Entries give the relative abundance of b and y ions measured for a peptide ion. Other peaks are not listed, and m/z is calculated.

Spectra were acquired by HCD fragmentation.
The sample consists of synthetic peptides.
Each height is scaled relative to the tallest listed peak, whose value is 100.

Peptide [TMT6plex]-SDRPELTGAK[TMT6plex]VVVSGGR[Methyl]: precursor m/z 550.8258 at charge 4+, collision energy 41
(189.135 96) y1; (246.156 6) y2; (294.669 81) b3++; (303.178 18) y3; (317.202 17) b1
(343.195 5) b4++; (344.211 4) y7++; (390.210 67) y4; (407.716 64) b5++; (432.229 75) b2
(464.258 10) b6++; (489.278 90) y5; (505.296 35) b10+++; (505.973 19) y13+++; (514.782 6) b7++
(522.840 14) y8++; (538.319 54) b11+++; (558.359 21) y9++; (578.812 12) b9++; (586.869 75) y10++
(588.346 100) y6; (590.358 35) y15+++; (604.365 16) b13+++; (628.700 6) y16+++; (633.375 14) b14+++
(637.393 97) y11++; (652.382 16) b15+++; (671.390 29) b16+++; (687.415 57) y7; (693.935 46) y12++
(758.456 15) y13++; (806.975 47) b11++; (1156.616 4) b9

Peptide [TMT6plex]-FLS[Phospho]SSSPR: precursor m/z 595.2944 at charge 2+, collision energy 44
(175.119 100) y1; (272.172 54) y2; (359.204 12) y3; (377.239 67) b1; (446.236 15) y4
(490.323 31) b2; (533.268 18) y5

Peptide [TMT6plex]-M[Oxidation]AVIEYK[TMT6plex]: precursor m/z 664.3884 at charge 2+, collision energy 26
(376.276 39) y1; (377.206 58) b1; (448.243 31) b2; (539.339 94) y2; (547.311 83) b3
(660.395 43) b4; (668.382 67) y3; (781.466 100) y4; (789.438 59) b5; (880.534 38) y5
(951.571 61) y6; (952.501 25) b6

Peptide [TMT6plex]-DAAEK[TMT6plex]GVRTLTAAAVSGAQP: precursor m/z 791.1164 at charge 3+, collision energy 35
(116.071 42) y1; (244.129 6) y2; (315.166 4) y3; (345.197 9) b1; (416.234 2) b2
(487.271 3) b3; (565.335 1) b7++; (616.314 4) b4; (643.385 3) b8++; (693.909 1) b9++
(750.451 4) b10++; (800.975 5) b11++; (836.493 16) b12++; (872.012 51) b13++; (878.518 3) y16++
(907.530 100) b14++; (957.065 40) b15++; (973.572 2) b5; (1000.581 18) b16++; (1014.076 2) y19++
(1029.091 45) b17++; (1030.593 1) b6; (1064.610 33) b18++; (1128.639 13) b19++

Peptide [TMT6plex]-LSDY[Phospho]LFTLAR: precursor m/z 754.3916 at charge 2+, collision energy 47
(175.119 100) y1; (246.156 27) y2; (343.254 37) b1; (359.240 19) y3; (430.286 15) b2
(460.288 12) y4; (545.313 97) b3; (607.356 8) y5; (720.440 5) y6; (788.343 44) b4
(901.427 21) b5; (963.470 8) y7; (1048.495 4) b6; (1165.529 2) y9

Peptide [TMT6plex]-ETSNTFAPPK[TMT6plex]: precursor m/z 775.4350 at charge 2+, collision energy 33
(359.213 19) b1; (376.276 33) y1; (460.260 9) b2; (473.328 17) y2; (547.292 6) b3
(570.381 100) y3; (641.418 19) y4; (661.335 10) b4; (762.383 17) b5; (788.487 6) y5
(889.534 3) y6; (909.452 22) b6; (980.489 42) b7; (1003.577 2) y7; (1077.541 1) b8
(1090.609 2) y8; (1191.657 3) y9

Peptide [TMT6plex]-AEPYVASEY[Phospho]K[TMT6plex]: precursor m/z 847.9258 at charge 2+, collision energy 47
(301.207 100) b1; (376.276 20) y1; (430.250 65) b2; (527.303 15) b3; (619.305 7) y2
(690.366 17) b4; (748.348 1) y3; (789.434 6) b5; (835.380 5) y4; (860.472 3) b6
(906.417 4) y5; (1005.486 1) y6

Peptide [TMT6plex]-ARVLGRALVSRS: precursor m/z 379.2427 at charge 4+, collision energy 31
(106.050 9) y1; (224.629 5) y4++; (229.158 49) b2++; (262.151 16) y2; (278.692 3) b3++
(294.866 51) b6+++; (301.207 12) b1; (318.545 6) b7+++; (335.234 9) b4++; (349.183 91) y3
(356.240 8) b8+++; (363.745 23) b5++; (389.263 10) b9+++; (405.254 2) y11+++; (418.273 26) b10+++
(423.251 76) y8++; (448.251 100) y4; (479.793 86) y9++; (529.327 36) y10++; (561.336 17) y5
(632.373 16) y6

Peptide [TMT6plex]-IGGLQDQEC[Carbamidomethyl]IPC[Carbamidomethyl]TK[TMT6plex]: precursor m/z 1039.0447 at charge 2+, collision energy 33
(343.254 23) b1; (376.276 17) y1; (400.276 8) b2; (457.297 10) b3; (477.323 12) y2
(570.381 11) b4; (637.354 4) y3; (698.440 10) b5; (734.407 100) y4; (813.467 28) b6
(847.491 6) y5; (941.525 5) b7; (1007.522 7) y6; (1070.568 7) b8; (1136.564 3) y7
(1230.599 13) b9; (1264.623 7) y8; (1343.683 12) b10; (1379.650 2) y9